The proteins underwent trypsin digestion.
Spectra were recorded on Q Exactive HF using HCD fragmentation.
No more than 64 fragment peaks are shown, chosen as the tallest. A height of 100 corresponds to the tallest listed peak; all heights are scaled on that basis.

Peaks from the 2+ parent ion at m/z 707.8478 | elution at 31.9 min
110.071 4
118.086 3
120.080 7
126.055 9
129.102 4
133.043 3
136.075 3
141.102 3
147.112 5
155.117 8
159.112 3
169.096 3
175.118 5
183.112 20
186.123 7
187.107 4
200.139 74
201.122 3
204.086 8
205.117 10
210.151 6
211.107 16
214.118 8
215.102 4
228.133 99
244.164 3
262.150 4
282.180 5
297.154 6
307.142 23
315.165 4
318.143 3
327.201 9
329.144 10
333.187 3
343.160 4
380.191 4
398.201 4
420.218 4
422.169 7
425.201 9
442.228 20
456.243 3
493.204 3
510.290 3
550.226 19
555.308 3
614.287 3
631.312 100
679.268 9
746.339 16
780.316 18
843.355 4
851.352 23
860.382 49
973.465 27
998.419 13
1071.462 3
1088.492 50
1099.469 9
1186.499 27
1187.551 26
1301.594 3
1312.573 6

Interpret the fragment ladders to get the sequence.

With m/z 707.8478 and charge 2+, the precursor has a neutral mass of 1413.681 Da.

y-ion series, C-terminus onward, starting at 19.018 (water plus a proton):
y1 175.118: +156.100 = R
y2 262.150: +87.032 = S
y3 333.187: +71.037 = A
y4 420.218: +87.031 = S
y6 631.312: +211.094 = possibly N + P
y7 746.339: +115.027 = D
y8 860.382: +114.043 = N
y9 973.465: +113.083 = L/I
y10 1088.492: +115.027 = D
y11 1187.551: +99.059 = V
y12 1301.594: +114.043 = N
What remains between the final y ion and the whole peptide (MH+)? 113.09 = L/I

b ions in order from the N-terminus, measured from a proton (1.007):
b2 228.133: +227.126 = possibly A + R, or L/I + N, or Q + V
b3 327.201: +99.068 = V
b4 442.228: +115.027 = D
b5 555.308: +113.080 = L/I

Result: LNVDLND[211.094 Da]SASR, incomplete where a mass is shown. Read L as L or I.

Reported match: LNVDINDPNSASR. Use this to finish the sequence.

211.094 Da is PN, whose residues add up to 211.096.
Whole peptide: calculated 1413.685 Da, measured 1413.681.

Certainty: 99%
Fragment matches:
ion	m/z
y1	175.118
y2	262.150
y3	333.187
y4	420.218
y6	631.312
y7	746.339
y8	860.382
y9	973.465
y10	1088.492
y11	1187.551
y12	1301.594
b2	228.133
b3	327.201
b4	442.228
b5	555.308
y6-NH3	614.287
y8-NH3	843.355
y10-NH3	1071.462
b2-NH3	211.107
b4-NH3	425.201
a2	200.139
internal-NV-CO	186.123
internal-VD-CO	187.107
internal-NV	214.118
internal-VD	215.102
internal-NVD	329.144
internal-DIN	343.160